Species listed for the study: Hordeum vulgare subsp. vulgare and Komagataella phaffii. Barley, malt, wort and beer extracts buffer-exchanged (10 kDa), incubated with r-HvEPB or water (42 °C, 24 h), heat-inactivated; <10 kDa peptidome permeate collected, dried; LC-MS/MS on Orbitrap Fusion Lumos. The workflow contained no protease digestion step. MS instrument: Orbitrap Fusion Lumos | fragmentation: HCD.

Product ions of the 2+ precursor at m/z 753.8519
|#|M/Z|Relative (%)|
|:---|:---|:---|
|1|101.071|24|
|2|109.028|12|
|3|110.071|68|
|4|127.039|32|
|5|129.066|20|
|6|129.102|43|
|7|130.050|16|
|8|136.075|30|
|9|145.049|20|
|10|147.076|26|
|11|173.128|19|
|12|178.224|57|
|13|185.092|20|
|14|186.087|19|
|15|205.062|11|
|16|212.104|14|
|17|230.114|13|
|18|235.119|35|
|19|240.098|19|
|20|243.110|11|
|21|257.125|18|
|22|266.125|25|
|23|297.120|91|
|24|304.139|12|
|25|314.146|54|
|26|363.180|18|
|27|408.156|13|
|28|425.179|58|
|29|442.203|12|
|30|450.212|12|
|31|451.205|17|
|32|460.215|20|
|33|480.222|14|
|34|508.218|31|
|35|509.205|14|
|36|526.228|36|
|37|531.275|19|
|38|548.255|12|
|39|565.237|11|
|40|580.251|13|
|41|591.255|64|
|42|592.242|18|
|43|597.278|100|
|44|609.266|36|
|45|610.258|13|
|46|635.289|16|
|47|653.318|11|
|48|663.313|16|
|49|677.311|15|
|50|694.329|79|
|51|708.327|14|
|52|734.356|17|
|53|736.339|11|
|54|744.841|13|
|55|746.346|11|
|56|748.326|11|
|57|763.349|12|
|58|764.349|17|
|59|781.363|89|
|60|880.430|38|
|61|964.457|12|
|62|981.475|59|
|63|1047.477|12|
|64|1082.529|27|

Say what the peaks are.
m/z 147.076: y1 +Q
m/z 460.215: y4 +QGQ
m/z 597.278: y5 +H
m/z 694.329: y6 +P
m/z 781.363: y7 +S
m/z 880.430: y8 +V
m/z 981.475: y9 +T
m/z 1082.529: y10 +T
m/z 297.120: b3 +(pyro)-QGQ
m/z 425.179: b4 +Q
m/z 526.228: b5 +T
m/z 1047.477: b10
m/z 129.066: y1-18
m/z 130.050: y1-17
m/z 257.125: y2-18
m/z 314.146: y3-18
m/z 442.203: y4-18
m/z 580.251: y5-17
m/z 677.311: y6-17
m/z 763.349: y7-18
m/z 964.457: y9-17
m/z 408.156: b4-17
m/z 508.218: b5-18
m/z 509.205: b5-17
m/z 609.266: b6-18
m/z 610.258: b6-17
m/z 708.327: b7-18
m/z 744.841: precursor-18^2+
m/z 185.092: internal SP
m/z 186.087: internal GQ
m/z 212.104: internal QT-18
m/z 230.114: internal QT
m/z 235.119: internal PH
m/z 266.125: internal HQ
m/z 363.180: internal PHQ
m/z 450.212: internal SPHQ
m/z 451.205: internal HQGQ
m/z 548.255: internal PHQGQ
m/z 101.071: imm Q
m/z 110.071: imm H

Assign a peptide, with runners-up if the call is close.
(pyro)-QGQQTTVSPHQGQQ - almost certain